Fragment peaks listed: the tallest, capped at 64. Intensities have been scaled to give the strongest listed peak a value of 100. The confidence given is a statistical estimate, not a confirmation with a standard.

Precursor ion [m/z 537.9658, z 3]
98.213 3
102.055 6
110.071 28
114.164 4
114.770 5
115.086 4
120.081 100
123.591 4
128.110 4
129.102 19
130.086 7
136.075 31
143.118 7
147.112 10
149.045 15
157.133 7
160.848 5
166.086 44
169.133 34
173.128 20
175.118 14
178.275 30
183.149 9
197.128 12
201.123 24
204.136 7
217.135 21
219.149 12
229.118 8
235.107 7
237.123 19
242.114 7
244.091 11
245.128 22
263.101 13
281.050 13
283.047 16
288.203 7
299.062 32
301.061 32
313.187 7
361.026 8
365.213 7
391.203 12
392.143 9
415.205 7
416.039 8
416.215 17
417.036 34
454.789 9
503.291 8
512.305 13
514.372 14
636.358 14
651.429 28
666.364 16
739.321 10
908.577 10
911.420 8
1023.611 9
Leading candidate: SGPVFTDSGIHIILR (prob. 99%)
Calculated monoisotopic mass: 1610.8780 Da; Bonds covered: 8 of 14; Source protein: Peptidyl-prolyl cis-trans isomerase NIMA-interacting 1 (PIN1, Q13526); Residues: 147-161; Protein's organism: Homo sapiens
Peak assignments: 175.118 (y1); 288.203 (y2); 514.372 (y4); 651.429 (y5); 908.577 (y8); 454.789 (y8++); 1023.611 (y9); 512.305 (y9++); 636.358 (y11++); 242.114 (b3); 503.291 (y9-H2O++); 110.071 (H immonium); 120.081 (F immonium)

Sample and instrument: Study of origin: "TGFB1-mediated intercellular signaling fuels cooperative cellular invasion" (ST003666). Sampled organism(s): Homo sapiens. Experimental condition: material: conditioned medium; strain: leader subpopulation. Digestion was done with trypsin. The measurements used Thermo Orbitrap Fusion Lumos Tribrid as the mass spectrometer and HCD for fragmentation.